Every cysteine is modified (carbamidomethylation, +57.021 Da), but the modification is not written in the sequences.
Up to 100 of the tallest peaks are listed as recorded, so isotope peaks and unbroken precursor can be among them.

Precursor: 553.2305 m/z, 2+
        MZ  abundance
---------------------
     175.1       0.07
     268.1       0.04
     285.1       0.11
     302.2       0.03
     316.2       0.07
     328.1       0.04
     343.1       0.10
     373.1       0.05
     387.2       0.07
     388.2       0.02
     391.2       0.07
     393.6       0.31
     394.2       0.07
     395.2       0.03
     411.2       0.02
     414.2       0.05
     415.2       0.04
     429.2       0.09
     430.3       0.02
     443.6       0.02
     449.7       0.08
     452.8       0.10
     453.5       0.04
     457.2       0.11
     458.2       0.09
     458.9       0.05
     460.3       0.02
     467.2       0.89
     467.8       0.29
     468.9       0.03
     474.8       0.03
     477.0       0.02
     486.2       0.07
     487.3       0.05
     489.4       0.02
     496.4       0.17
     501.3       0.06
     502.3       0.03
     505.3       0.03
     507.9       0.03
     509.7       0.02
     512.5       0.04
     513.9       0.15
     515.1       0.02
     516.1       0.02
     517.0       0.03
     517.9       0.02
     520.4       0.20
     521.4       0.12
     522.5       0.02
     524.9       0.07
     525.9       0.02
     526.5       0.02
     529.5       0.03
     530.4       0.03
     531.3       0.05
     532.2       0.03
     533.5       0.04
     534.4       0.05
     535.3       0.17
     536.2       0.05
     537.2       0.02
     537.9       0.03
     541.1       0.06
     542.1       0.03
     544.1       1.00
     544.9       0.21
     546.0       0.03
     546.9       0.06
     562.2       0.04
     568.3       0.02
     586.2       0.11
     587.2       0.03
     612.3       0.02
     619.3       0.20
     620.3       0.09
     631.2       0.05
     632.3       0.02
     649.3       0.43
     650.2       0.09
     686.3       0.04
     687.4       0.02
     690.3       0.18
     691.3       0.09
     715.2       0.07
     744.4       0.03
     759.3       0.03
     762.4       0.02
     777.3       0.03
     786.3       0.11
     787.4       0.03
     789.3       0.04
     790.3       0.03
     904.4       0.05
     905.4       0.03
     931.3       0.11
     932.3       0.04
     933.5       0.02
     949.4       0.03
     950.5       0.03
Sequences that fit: {"GDFHEETDR": "99%"}
Theoretical neutral mass: 1104.4472 Da
Precursor neutral mass: 1104.446 Da
Specificity: one end was not made by the enzyme
Order not fixed by the main ion series: G1-D2, T7-D8
Matched peaks:
175.1  y1
391.2  y3
393.6  y6^2
429.2  a4
457.2  b4
467.2  y7^2
520.4  y4
544.1  parent-H2O^2
586.2  b5
587.2  b5 13C
631.2  y5-H2O
649.3  y5
650.2  y5 13C
715.2  b6
786.3  y6
787.4  y6 13C
931.3  b8
932.3  b8 13C

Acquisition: Recorded for this sample: run type: standard; material: synthetic tryptic peptide pool. Instrument and fragmentation method: Orbitrap Fusion ETD, CID. Low-resolution MS/MS; allow 0.5 m/z on fragment masses. No biological sample was used; the peptides were synthesised.